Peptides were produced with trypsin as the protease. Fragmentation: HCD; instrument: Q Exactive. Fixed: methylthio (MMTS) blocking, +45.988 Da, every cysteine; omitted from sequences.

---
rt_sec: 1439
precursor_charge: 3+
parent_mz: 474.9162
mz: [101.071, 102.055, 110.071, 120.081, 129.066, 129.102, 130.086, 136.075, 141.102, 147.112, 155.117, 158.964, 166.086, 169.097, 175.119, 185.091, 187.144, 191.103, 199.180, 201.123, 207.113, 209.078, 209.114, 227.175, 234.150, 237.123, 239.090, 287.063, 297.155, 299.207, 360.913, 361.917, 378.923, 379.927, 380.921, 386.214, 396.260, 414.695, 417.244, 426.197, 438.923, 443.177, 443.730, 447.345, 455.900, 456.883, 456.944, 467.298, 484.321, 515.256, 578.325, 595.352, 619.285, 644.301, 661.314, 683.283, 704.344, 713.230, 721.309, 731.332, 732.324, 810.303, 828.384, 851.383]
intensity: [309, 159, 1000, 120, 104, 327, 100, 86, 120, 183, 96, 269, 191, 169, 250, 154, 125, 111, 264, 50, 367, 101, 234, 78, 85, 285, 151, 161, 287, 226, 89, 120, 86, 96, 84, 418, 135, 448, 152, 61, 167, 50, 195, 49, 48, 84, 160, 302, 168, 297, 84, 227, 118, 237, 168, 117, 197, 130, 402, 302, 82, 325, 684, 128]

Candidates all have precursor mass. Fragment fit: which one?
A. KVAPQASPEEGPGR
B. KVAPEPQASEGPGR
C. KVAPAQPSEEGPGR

KVAPAQPSEEGPGR, labeled C.

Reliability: 0.99
Identified fragments: 175.12 (y1), 386.21 (y4), 515.26 (y5), 644.30 (y6), 731.33 (y7), 828.38 (y8), 414.70 (y8^2+), 299.21 (b3), 396.26 (b4), 467.30 (b5), 234.15 (b5^2+), 595.35 (b6), 141.10 (b3-H2O^2+), 578.33 (b6-NH3), 297.16 (internal-PAQ), 443.18 (internal-PSEE), 101.07 (Imm-Q), 102.06 (Imm-E)